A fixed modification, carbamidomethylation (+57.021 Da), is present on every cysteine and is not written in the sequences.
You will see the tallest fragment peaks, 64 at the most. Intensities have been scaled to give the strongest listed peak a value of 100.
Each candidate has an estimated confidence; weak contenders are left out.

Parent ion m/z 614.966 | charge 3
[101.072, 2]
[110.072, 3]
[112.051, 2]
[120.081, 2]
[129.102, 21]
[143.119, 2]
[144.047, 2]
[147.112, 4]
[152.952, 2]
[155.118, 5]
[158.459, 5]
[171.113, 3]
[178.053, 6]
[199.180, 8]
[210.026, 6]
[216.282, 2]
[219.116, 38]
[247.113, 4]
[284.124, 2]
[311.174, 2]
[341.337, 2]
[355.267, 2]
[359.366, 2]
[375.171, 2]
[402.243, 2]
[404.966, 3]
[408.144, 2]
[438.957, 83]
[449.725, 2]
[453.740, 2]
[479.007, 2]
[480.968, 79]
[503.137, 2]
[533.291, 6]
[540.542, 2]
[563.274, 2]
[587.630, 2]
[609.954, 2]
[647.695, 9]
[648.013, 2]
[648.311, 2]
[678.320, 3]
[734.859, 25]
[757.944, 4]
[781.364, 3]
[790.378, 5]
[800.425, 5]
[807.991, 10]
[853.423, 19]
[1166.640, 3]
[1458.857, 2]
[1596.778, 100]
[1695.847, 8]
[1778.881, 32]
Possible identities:
1) M[Oxidation]VQLDRYSVSDMINR, confident, 99%
Modified residues: oxidation on M1
Monoisotopic mass: 1841.8764 Da
Explained intensity: 36%
Bonds covered: 7 of 14
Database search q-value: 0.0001
Protein: ATP-dependent 6-phosphofructokinase isozyme 1 (pfkA, P0A797)
Organism: Escherichia coli
Measured neutral mass: 1841.876 Da
Order taken from the database: D5-S10, I13-R15
Peak assignments:
1596.778,y13
219.116,a2
734.859,y12++
1695.847,y14
533.291,y4
790.378,y13-NH3++
247.113,b2
678.320,y11++
648.311,y5
402.243,y3
375.171,b3
101.072,imm(Q)
311.174,b3-CH4SO

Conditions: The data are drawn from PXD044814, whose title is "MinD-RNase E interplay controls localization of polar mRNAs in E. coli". Sample organism: Escherichia coli. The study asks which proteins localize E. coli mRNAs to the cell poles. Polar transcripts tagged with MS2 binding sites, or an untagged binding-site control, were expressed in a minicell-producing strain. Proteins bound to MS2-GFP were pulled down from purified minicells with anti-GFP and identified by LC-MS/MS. Sample conditions: strain: chi1488 (minicell-producing); material: minicells (cell poles); extract: anti-GFP pull-down of MS2-GFP-bound RNA, on-bead tryptic digest. The sample was digested using trypsin. Data acquired on Q Exactive Plus. Note that fragments of known charge are reported as if singly charged.